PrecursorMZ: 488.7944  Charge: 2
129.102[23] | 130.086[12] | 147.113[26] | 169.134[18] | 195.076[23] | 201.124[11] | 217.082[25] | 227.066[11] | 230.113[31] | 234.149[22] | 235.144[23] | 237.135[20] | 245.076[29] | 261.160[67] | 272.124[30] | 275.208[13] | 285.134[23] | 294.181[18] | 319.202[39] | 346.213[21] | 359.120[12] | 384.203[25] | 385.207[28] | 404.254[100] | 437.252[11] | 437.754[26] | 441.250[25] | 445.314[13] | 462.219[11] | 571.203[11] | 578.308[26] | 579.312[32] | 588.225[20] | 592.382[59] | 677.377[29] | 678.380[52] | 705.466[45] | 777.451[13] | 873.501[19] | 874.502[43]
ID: [Carbamyl]-DIIFAVKK
Conf.: moderate
Fragment assignments: 129.102 y1-H2O; 130.086 y1-NH3; 147.113 y1; 272.124 b2; 275.208 y2; 385.207 b3; 445.314 y4; 592.382 y5; 705.466 y6

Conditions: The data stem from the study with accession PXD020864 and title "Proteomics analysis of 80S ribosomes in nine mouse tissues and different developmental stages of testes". This one is from Mus musculus. Sample details: material: brain; time: adult; extract: 80S ribosome (monosome) proteins. The peptides come from proteins digested with trypsin. MS2 spectra: HCD, acquired on Orbitrap Fusion Lumos.